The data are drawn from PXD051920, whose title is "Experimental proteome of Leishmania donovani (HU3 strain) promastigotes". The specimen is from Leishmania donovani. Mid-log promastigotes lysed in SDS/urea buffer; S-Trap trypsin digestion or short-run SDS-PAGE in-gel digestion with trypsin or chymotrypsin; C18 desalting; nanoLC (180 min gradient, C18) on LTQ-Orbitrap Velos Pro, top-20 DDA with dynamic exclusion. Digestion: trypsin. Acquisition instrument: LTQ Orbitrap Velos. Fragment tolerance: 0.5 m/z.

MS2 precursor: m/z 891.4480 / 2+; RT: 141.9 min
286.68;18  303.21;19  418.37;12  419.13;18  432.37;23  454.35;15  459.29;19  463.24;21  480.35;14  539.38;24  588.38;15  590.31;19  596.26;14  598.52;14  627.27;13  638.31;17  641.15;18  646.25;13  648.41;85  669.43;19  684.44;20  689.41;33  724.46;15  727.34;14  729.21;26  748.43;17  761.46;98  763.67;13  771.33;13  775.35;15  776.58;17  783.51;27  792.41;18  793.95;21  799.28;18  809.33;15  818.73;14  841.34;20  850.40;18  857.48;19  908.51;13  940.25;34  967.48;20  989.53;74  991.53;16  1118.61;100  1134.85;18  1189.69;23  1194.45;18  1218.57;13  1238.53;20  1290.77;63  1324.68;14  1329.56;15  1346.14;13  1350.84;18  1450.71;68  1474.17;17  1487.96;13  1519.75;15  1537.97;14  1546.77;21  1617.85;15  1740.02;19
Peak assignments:
y2 303.21
y3 432.37
y5 648.41
y6 761.46
b7-H2O 775.35
y7-NH3 857.48
b8 908.51
y8 989.53
y9 1118.61
y10 1189.69
y11 1290.77
y12 1450.71
y13-NH3 1546.77
y14-NH3 1617.85
Sequence: FAIC(+57.02)TAEDILTDEKR, almost certain
Precursor error: +8.4 ppm; Matched intensity: 42%; Bond coverage: 10 of 14; Neutral mass: 1780.881 Da; Order not shown by the fragments: F1-I3, T11-D12, K14-R15